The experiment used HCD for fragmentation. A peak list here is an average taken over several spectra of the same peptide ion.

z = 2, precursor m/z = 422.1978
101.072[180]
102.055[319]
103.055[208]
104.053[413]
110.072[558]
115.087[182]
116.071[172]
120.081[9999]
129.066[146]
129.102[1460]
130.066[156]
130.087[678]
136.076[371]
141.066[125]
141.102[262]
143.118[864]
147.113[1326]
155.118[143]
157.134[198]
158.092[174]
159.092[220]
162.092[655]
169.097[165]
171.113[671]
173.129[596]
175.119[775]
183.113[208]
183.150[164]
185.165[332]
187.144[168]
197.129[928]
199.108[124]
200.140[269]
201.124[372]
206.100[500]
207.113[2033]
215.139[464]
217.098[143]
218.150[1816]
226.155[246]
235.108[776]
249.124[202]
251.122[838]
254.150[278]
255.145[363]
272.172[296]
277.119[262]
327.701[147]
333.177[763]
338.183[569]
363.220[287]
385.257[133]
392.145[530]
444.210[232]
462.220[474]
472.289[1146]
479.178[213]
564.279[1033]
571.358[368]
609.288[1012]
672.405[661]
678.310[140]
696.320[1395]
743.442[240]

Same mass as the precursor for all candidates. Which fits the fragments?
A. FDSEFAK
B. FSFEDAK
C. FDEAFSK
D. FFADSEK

It's B: FSFEDAK. The b and y ions that match come to 4 for A, 7 for B, 3 for C and 2 for D.

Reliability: firm
Annotated peaks:
- F immonium, 120.081
- a2, 207.113
- y2, 218.150
- y1-H2O, 129.102
- y6, 696.320
- y1, 147.113
- y5, 609.288
- b2, 235.108
- y3, 333.177
- y1-NH3, 130.087
- int. FED, 392.145
- y4, 462.220
- y2-NH3, 201.124
- E immonium, 102.055
- y2-H2O, 200.140
- int. FE, 277.119
- y4-H2O, 444.210
- int. SFED, 479.178
- int. FE-CO, 249.124
- b2-H2O, 217.098
- y6-H2O, 678.310